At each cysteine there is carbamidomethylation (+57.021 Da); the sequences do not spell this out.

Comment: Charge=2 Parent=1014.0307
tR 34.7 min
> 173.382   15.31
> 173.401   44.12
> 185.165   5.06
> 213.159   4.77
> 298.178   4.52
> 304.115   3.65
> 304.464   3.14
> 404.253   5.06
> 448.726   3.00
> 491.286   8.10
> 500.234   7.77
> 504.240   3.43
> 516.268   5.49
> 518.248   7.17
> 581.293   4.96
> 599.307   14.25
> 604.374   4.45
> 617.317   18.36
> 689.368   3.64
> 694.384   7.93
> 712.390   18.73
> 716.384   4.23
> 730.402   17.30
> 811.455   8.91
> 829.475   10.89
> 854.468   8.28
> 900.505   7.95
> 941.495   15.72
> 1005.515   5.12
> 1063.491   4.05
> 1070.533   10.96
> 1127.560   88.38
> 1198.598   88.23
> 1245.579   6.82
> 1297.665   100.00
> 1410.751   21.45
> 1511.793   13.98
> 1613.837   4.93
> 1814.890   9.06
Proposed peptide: IVSN(deam)TTIVAGQ(deam)SSYLSSVAK 0.70
Peak labels:
| m/z | ion |
|---|---|
| 185.165 | a2 |
| 213.159 | b2 |
| 304.115 | SN(deam)T internal |
| 404.253 | y4 |
| 491.286 | y5 |
| 516.268 | b5 |
| 599.307 | b6-18 |
| 604.374 | y6 |
| 617.317 | b6 |
| 712.390 | b7-18 |
| 730.402 | b7 |
| 811.455 | b8-18 |
| 829.475 | b8 |
| 854.468 | y8 |
| 900.505 | b9 |
| 941.495 | y9 |
| 1005.515 | prec-17^2+ |
| 1070.533 | y10 |
| 1127.560 | y11 |
| 1198.598 | y12 |
| 1297.665 | y13 |
| 1410.751 | y14 |
| 1511.793 | y15 |
| 1814.890 | y18 |

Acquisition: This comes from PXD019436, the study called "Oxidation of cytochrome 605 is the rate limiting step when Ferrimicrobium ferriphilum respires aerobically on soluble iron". The sample derives from Ferrimicrobium acidiphilum DSM 19497. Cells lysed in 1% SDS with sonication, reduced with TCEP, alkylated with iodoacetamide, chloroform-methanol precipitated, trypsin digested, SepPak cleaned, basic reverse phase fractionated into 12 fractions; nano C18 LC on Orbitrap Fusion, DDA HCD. Recorded for this sample: run type: fraction series; strain: DSM 19497; material: cells; fraction: basic reverse phase fraction 10. Digest: trypsin. Which instrument and fragmentation? Orbitrap Fusion and HCD.